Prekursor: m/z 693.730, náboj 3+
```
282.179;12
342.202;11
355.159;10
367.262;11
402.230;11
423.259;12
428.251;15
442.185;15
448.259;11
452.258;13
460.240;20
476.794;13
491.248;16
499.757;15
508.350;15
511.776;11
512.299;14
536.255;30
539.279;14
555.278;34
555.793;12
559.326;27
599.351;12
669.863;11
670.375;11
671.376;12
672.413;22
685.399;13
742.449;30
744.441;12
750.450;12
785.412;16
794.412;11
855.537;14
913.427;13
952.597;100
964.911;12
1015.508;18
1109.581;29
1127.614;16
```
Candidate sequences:
#1 TTKEPIDTQIPLAILVNGR (confidence 90%)
Mods: none
Formula: C92H159N25O29
Explained intensity: 47%
Bond coverage: 6 of 18
Precursor neutral mass: 2078.168 Da
Fragment ions:
- int. PLA, 282.179
- b4, 460.240
- y9(2+), 476.794
- int. PLAIL, 508.350
- b5-H2O, 539.279
- int. PIDTQ, 555.278
- b10-NH3(2+), 555.793
- b6, 670.375
- y7, 742.449
- b7, 785.412
- y8, 855.537
- y9, 952.597
- b10-H2O, 1109.581
- b10, 1127.614

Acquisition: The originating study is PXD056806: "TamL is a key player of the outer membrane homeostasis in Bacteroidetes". The sample was taken from Flavobacterium johnsoniae. The sample: medium: CYE medium. The protease here was trypsin. These spectra were measured on timsTOF Pro.